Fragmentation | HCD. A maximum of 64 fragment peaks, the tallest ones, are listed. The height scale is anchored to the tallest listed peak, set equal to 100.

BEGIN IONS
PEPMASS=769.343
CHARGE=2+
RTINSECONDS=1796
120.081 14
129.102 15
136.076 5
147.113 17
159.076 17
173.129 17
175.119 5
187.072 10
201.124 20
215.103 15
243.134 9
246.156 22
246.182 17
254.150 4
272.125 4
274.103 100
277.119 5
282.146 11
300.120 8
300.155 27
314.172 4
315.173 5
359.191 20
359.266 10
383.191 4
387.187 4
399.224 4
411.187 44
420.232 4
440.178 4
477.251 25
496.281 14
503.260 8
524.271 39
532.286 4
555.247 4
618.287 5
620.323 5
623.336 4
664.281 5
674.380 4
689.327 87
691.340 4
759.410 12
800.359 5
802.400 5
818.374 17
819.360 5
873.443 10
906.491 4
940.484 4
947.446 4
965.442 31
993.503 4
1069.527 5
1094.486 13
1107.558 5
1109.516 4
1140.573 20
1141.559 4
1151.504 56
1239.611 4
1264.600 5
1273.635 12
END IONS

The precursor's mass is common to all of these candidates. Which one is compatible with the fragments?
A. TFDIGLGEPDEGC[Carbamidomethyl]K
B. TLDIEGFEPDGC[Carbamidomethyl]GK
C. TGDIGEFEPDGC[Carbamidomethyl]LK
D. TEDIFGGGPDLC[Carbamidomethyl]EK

(C)
How many b and y ions match? 1 for A, 1 for B, 12 for C and 2 for D.

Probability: 0.99
Ion assignments:
120.081: imm(F)
129.102: y1-H2O
147.113: y1
159.076: b2
187.072: int(GE)
274.103: b3
277.119: int(EF)
282.146: int(IGE-H2O)
300.155: int(IGE)
359.191: a4
387.187: b4
420.232: y3
477.251: y4
555.247: b6-H2O
689.327: y6
800.359: y7-H2O
818.374: y7
965.442: y8
1094.486: y9
1151.504: y10
1264.600: y11